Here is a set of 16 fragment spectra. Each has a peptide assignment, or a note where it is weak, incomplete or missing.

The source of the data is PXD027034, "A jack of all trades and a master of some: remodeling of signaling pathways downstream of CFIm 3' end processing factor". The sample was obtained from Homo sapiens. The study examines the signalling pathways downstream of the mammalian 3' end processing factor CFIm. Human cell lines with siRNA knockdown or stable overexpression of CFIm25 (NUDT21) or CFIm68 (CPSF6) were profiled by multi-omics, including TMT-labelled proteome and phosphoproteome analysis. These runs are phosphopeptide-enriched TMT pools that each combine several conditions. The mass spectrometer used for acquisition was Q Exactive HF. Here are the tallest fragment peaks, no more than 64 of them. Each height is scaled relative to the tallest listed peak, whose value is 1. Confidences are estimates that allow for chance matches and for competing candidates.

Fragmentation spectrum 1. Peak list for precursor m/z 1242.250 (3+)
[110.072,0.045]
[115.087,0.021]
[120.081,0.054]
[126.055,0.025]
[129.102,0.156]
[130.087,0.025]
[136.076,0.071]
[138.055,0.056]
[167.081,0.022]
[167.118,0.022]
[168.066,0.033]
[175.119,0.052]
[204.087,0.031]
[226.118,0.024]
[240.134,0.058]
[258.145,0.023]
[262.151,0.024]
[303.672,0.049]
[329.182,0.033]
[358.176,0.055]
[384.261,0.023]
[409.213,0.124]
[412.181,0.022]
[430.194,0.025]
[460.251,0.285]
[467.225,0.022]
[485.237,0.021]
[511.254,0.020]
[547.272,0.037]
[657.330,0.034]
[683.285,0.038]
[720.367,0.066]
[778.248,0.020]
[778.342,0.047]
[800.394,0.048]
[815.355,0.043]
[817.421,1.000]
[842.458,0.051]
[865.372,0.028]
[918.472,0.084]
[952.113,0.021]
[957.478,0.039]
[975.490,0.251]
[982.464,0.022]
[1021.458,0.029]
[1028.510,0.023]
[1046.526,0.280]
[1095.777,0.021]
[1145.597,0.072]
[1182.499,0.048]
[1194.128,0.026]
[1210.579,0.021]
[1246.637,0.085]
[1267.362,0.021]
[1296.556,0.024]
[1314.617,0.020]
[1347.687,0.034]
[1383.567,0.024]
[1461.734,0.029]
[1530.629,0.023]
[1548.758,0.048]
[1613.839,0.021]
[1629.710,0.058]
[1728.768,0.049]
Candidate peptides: unknown

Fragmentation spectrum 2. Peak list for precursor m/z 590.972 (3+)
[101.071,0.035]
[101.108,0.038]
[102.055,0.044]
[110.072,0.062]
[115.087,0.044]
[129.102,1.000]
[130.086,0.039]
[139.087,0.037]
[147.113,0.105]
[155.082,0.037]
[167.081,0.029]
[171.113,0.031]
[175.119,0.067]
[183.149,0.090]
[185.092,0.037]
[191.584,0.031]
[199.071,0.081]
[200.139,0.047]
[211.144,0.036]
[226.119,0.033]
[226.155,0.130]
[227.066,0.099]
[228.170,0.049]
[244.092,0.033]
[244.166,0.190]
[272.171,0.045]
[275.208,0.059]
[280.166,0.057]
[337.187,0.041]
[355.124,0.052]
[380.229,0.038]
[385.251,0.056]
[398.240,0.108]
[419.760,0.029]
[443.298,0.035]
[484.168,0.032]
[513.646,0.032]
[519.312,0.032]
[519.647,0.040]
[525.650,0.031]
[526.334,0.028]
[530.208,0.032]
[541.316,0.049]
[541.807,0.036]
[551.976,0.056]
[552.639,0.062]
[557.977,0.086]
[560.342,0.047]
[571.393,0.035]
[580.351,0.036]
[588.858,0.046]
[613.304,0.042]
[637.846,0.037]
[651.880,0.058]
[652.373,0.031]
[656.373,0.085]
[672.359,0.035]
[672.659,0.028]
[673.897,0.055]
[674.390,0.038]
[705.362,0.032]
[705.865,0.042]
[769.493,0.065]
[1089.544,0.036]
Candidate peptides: no peptide assigned

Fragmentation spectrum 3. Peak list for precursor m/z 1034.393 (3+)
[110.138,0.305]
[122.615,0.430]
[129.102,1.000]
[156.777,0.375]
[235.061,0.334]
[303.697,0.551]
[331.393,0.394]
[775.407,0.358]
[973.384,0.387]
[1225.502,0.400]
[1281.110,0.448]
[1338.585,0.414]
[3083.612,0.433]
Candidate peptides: unknown

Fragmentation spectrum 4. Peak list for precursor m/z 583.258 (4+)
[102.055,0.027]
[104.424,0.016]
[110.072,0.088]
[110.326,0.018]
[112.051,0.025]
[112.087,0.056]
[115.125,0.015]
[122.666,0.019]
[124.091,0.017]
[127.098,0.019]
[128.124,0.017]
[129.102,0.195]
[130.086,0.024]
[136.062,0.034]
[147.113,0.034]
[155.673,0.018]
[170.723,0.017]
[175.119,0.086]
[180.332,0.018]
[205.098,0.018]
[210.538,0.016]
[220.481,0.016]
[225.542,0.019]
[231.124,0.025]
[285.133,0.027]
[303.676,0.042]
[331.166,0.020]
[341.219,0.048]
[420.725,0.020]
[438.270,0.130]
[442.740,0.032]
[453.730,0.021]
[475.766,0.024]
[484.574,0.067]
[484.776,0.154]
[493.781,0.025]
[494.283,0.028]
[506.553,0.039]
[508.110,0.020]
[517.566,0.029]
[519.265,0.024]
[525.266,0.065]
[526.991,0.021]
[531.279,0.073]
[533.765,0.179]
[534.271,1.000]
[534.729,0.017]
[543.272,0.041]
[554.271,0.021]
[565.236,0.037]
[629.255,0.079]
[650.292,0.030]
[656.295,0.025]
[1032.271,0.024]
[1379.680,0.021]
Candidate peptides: no reliable match

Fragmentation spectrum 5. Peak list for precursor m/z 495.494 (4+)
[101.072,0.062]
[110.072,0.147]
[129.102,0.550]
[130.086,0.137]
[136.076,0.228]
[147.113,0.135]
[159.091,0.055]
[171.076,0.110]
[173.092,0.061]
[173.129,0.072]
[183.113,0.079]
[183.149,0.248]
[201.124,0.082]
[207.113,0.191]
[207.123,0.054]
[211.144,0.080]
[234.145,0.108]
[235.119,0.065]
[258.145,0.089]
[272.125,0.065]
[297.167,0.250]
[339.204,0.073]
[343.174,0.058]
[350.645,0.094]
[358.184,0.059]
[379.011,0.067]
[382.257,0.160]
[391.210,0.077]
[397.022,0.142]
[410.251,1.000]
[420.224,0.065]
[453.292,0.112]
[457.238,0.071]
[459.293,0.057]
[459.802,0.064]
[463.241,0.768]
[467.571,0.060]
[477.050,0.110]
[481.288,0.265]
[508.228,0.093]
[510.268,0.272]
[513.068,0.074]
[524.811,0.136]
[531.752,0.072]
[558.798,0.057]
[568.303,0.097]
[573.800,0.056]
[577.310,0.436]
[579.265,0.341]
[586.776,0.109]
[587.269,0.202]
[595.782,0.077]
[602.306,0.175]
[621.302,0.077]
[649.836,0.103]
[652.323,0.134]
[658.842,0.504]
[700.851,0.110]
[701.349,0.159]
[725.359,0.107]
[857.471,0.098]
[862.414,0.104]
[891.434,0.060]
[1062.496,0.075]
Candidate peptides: none found

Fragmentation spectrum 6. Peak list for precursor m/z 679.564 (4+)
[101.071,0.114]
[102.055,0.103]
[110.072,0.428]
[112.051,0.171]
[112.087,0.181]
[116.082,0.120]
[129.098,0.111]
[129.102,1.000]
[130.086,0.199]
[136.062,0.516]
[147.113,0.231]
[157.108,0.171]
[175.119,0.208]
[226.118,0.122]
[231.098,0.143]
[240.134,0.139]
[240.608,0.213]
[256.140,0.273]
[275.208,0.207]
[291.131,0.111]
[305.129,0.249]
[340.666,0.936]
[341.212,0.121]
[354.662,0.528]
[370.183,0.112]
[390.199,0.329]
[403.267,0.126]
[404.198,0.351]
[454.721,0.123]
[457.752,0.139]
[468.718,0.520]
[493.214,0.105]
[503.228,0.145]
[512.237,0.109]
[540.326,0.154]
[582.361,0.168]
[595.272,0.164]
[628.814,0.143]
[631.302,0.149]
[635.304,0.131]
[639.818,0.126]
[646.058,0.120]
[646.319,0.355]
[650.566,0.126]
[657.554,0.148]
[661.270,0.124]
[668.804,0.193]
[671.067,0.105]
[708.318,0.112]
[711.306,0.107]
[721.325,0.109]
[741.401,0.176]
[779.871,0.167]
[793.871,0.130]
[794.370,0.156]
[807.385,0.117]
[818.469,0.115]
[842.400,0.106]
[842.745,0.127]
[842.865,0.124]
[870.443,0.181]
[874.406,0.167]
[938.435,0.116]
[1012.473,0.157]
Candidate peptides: none found

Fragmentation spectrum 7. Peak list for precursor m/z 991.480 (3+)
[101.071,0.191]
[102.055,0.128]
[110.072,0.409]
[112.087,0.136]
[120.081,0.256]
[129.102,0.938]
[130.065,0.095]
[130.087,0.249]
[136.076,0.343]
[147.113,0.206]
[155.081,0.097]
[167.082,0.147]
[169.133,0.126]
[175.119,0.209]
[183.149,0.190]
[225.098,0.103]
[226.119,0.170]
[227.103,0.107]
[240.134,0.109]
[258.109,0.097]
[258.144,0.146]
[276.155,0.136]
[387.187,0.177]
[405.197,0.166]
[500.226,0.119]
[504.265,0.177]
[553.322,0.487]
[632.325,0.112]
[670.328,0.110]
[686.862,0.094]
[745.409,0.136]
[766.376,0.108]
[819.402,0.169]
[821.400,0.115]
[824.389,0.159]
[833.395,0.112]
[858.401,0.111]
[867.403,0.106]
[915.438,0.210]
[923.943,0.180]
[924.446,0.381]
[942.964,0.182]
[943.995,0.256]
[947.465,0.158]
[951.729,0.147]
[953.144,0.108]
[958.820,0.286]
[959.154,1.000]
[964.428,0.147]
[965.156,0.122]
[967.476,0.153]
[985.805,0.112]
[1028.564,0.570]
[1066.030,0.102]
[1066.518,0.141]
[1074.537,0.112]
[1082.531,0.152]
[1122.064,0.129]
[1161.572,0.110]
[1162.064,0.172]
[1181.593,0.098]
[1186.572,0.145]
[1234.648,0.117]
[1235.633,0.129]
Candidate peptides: unassigned

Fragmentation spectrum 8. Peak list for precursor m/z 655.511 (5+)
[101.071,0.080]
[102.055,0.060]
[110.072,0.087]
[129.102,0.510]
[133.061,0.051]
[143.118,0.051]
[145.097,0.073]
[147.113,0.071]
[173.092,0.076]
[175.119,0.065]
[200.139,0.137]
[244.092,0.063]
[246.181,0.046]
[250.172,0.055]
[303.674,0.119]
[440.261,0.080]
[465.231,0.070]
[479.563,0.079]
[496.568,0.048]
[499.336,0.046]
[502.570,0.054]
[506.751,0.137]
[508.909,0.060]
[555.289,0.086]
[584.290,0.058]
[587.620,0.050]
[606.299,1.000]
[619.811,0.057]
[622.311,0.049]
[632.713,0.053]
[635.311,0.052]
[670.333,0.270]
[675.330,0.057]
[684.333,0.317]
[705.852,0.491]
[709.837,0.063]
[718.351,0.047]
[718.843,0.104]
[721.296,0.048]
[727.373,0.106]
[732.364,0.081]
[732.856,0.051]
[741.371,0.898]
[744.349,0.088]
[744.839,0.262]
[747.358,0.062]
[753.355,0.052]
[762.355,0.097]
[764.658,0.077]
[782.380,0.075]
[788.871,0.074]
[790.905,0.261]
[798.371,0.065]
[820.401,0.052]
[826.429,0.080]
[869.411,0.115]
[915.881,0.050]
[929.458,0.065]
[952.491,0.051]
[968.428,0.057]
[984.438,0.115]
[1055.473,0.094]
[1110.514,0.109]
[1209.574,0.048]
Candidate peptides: no peptide assigned

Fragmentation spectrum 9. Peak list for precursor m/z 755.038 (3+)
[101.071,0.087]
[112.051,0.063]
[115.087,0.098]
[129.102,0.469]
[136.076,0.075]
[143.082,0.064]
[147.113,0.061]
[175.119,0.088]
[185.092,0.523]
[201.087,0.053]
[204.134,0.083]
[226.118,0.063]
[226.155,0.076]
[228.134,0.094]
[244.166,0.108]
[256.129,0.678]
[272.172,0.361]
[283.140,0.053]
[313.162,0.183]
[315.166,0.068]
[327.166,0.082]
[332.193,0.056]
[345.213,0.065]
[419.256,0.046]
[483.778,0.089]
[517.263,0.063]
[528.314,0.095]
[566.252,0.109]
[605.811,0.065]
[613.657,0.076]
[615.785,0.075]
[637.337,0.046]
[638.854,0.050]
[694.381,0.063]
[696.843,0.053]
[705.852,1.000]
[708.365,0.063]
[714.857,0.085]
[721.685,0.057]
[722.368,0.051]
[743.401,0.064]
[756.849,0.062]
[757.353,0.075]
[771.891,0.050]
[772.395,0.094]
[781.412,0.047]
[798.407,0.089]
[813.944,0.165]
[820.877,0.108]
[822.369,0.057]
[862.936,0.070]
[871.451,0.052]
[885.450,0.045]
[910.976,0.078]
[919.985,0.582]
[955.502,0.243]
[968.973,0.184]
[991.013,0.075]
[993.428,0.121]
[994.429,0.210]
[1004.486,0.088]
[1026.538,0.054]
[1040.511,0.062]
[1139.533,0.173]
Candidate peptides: unassigned

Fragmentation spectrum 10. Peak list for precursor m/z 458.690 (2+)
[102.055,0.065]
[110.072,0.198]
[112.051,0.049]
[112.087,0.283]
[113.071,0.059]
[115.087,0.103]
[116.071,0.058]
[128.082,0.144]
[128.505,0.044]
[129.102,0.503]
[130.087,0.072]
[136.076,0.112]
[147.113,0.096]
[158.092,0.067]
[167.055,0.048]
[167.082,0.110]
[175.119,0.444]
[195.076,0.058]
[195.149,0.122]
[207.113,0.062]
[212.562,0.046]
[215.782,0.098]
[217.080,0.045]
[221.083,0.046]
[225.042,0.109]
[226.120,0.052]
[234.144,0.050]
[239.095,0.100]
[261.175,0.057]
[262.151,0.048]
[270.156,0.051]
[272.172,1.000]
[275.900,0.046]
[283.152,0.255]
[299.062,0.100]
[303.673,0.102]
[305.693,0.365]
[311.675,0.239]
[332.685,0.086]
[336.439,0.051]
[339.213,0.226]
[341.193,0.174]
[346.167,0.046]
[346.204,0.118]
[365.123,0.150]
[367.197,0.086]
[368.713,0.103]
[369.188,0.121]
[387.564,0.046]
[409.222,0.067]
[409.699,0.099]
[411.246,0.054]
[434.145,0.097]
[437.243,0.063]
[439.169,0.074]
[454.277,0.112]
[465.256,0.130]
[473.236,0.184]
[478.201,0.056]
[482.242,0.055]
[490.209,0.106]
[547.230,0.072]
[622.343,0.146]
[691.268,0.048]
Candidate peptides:
1) M[Oxidation]SSRS[Phospho]PR: 98%
Fragment matches: y1 (175.119), y2 (272.172), y3 (439.169), b4 (478.201), y1-NH3 (158.092), y3-H3PO4 (341.193), b5-H3PO4 (547.230), prec-H3PO4++ (409.699), Imm-R-NH3 (112.087)

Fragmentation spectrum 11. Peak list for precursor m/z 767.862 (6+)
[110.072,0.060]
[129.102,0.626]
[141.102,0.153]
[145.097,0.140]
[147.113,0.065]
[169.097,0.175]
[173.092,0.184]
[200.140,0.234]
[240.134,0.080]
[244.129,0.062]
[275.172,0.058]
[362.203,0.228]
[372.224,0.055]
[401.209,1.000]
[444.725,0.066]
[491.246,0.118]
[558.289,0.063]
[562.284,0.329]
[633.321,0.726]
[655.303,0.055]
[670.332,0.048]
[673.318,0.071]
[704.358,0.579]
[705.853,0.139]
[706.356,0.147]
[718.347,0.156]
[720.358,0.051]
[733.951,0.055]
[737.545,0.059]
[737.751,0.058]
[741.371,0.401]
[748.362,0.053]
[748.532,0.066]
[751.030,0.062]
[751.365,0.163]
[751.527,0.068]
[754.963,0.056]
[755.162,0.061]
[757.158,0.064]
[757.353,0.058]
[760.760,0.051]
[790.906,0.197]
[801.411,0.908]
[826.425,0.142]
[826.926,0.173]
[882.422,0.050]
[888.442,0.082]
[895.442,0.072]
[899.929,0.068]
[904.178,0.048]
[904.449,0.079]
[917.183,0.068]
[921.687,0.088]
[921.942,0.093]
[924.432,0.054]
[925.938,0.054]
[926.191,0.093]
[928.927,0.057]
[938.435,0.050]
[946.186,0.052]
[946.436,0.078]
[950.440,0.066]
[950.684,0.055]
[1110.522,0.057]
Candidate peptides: unidentified

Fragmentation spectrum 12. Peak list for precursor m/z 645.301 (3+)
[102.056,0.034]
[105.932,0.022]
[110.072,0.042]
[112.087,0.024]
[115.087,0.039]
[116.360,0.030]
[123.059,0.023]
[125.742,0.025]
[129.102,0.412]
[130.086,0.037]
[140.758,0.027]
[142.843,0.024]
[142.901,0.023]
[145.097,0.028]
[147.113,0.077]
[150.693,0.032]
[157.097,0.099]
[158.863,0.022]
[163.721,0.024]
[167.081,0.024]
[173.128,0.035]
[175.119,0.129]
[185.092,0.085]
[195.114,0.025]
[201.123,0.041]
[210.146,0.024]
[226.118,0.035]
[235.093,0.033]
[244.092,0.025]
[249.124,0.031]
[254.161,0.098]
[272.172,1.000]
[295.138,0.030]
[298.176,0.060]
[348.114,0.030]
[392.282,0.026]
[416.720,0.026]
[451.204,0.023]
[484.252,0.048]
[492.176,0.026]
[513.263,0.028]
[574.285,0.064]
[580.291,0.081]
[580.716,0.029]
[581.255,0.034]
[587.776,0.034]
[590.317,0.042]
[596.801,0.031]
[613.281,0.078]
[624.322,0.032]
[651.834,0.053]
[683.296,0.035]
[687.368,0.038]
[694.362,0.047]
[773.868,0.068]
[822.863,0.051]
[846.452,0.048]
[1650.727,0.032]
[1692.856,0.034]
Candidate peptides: no reliable match

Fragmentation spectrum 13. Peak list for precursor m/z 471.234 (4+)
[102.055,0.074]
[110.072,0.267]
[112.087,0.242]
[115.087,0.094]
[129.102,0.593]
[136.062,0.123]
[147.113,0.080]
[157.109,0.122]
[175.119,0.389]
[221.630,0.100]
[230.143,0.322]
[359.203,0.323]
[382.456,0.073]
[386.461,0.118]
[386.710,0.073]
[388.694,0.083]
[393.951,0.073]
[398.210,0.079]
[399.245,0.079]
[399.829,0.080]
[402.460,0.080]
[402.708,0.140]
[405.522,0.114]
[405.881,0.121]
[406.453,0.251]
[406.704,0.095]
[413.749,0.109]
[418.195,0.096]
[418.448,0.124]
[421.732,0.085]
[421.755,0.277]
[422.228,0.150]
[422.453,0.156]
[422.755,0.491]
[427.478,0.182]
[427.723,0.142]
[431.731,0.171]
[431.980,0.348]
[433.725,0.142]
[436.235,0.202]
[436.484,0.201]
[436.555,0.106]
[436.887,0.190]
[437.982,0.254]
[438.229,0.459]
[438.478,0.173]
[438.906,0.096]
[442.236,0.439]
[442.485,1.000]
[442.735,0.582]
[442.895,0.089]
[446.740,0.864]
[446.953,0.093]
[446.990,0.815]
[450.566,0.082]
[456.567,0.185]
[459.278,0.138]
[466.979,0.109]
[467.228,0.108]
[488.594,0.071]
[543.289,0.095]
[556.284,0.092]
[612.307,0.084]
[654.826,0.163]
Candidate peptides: unknown

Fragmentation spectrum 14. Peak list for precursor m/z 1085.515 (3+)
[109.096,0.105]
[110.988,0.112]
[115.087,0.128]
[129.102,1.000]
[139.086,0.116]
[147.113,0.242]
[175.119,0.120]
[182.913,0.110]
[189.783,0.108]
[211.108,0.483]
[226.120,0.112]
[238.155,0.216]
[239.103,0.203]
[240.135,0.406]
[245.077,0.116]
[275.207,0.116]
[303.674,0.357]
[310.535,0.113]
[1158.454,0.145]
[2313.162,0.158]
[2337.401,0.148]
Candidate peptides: unidentified

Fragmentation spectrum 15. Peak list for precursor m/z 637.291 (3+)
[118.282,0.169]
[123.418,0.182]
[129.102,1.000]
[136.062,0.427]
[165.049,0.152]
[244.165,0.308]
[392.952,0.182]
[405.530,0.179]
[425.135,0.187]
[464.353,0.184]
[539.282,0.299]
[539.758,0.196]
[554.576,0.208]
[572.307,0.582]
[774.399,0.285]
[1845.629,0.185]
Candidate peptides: no peptide assigned

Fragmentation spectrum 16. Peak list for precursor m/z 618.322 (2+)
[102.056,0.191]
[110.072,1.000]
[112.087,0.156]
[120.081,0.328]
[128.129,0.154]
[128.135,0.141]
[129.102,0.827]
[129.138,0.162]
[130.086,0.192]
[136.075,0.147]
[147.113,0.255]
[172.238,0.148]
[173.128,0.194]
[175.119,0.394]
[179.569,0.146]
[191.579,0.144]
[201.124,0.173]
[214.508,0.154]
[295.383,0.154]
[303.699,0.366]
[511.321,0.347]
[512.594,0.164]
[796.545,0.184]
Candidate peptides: no confident match